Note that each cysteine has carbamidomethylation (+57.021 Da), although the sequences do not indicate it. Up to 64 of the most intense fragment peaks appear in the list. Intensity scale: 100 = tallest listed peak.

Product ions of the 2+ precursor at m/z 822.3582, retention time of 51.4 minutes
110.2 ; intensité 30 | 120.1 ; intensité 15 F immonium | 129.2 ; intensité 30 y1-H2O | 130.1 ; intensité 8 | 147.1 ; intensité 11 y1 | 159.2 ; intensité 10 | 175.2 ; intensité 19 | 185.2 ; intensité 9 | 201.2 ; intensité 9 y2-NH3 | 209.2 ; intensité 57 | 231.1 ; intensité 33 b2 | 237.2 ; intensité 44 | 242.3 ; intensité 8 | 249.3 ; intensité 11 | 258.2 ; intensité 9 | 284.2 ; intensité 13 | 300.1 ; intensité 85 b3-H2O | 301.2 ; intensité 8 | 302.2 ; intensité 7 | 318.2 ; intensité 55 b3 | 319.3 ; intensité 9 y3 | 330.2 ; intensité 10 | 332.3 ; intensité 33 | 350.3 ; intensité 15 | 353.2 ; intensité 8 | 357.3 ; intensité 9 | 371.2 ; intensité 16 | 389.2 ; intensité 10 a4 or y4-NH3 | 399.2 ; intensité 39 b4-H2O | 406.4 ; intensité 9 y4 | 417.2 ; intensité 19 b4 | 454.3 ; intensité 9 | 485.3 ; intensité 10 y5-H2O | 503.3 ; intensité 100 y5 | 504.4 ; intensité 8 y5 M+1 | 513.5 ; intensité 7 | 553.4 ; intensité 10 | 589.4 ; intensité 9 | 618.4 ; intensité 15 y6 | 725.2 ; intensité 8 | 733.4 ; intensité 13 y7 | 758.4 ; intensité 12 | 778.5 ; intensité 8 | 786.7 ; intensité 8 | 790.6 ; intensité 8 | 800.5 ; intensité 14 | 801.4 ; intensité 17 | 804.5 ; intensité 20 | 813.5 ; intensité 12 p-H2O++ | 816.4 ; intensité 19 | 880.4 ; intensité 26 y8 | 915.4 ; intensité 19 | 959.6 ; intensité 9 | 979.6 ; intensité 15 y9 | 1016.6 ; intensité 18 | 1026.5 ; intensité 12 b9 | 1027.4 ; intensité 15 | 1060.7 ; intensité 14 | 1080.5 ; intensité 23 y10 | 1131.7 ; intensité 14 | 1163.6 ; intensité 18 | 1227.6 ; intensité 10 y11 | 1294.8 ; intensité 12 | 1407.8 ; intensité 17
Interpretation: DDSVFTVM[Oxidation]DDPSTAK
Probability correct: 99%
Theoretical neutral mass: 1642.7032 Da; Bond coverage: 12 of 14

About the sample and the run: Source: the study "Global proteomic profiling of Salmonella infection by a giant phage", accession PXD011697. The sample: organism: Salmonella enterica serovar Typhimurium; material: cells; medium: M9CA medium with glucose. Peptides were generated by digestion with trypsin. Instrument = Orbitrap Fusion Lumos. Fragments were measured at unit resolution, so match them within 0.5 m/z.